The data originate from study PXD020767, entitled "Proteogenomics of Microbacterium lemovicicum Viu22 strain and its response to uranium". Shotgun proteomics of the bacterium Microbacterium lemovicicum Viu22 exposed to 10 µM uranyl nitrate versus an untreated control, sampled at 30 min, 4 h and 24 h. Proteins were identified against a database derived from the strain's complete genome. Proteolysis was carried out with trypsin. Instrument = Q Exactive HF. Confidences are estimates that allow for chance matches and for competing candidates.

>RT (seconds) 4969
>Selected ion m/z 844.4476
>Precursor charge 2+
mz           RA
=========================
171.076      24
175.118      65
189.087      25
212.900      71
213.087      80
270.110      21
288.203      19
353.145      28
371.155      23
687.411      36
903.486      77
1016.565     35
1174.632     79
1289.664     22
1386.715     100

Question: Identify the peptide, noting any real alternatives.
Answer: STLPDGTLSESALGALR, 99%

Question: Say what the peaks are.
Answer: 175.12 = y1, 288.20 = y2, 687.41 = y7, 903.49 = y9, 1016.57 = y10, 1174.63 = y12, 1289.66 = y13, 1386.72 = y14, 189.09 = b2, 171.08 = b2-H2O, 213.09 = PD internal, 270.11 = PDG internal, 371.16 = PDGT internal

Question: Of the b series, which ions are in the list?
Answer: b2.

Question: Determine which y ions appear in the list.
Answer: y1, y2, y7, y9, y10, y12, y13 and y14.

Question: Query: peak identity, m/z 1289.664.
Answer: The ion at m/z 1289.664 is y13, corresponding to the last 13 residues (DGTLSESALGALR), charge 1+.